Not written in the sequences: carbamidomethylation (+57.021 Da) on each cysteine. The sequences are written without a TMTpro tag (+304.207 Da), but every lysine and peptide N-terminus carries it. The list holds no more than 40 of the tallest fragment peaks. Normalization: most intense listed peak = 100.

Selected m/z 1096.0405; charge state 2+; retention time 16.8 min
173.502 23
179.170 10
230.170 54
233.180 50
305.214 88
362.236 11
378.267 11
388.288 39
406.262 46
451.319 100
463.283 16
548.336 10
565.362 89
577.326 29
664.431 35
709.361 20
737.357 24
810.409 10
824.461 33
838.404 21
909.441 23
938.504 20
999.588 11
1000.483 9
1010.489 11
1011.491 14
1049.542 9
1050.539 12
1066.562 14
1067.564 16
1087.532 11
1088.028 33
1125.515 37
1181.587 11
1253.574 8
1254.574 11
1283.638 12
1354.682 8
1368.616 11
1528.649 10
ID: TGNCTATDQNCVNK (0.99)
Modified residues: only the fixed ones; Precursor mass error: +0.5 ppm; Share of listed intensity explained: 71%; Cleavages seen: 13 of 13; From protein: Potassium voltage-gated channel subfamily A member 1 (Kcna1, P10499); Protein's organism: Rattus norvegicus; Observed mass: 2190.066 Da
Peak assignments: [(451.319, "y1"), (565.362, "y2"), (664.431, "y3"), (824.461, "y4"), (938.504, "y5"), (1066.562, "y6"), (1181.587, "y7"), (406.262, "b1"), (463.283, "b2"), (577.326, "b3"), (737.357, "b4"), (838.404, "b5"), (909.441, "b6"), (1010.489, "b7"), (1125.515, "b8"), (1253.574, "b9"), (548.336, "y2-NH3"), (1049.542, "y6-NH3"), (378.267, "a1"), (709.361, "a4"), (810.409, "a5"), (1087.532, "precursor-NH3++"), (305.214, "tag ion"), (1011.491, "b7 iso1"), (1067.564, "y6 iso1"), (1254.574, "b9 iso1")]

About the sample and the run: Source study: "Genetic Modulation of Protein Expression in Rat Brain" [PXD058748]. Sample: Rattus norvegicus. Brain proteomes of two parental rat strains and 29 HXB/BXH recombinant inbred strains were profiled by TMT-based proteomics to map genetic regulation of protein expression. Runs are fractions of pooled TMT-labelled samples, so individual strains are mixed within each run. Experimental condition: material: whole brain. Protein cleavage by trypsin. The peptide ions were fragmented by HCD; the mass spectrometer was Orbitrap Fusion.